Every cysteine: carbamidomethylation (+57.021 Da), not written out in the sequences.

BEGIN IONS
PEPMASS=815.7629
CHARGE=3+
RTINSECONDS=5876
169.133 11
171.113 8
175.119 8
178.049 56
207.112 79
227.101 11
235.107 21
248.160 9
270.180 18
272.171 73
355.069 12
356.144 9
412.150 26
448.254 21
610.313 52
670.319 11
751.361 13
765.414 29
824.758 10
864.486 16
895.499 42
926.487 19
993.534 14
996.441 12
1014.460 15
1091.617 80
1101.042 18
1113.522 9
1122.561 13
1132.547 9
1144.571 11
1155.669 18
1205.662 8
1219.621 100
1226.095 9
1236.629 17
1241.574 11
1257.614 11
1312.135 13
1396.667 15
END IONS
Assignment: EASKPSPAMDVQLPVPNLEVPAR, probability 90%
Modified residues: none
Elemental formula: C107H177N29O34S
Calculated mass: 2444.2733 Da
Bonds covered: 6 of 22
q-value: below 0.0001
Organism: Cricetulus griseus
Neutral mass: 2444.267 Da
Order not fixed by the main ion series: E1-D10, P14-V15, P16-A22
Ions assigned:
175.119 → y1
448.254 → y8^2+
751.361 → b8-17
765.414 → y14-17^2+
895.499 → y8
996.441 → b10-18
1014.460 → b10
1091.617 → y10
1113.522 → b11
1241.574 → b12

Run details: Source organism: Cricetulus griseus. Sample conditions: strain: CHO-K1 (monoclonal antibody producing); material: cells; medium: SFM-II; treatment: temperature shift to 31 °C. Protein digestion was performed with trypsin. The peptide ions were fragmented by HCD; the mass spectrometer was Orbitrap Eclipse.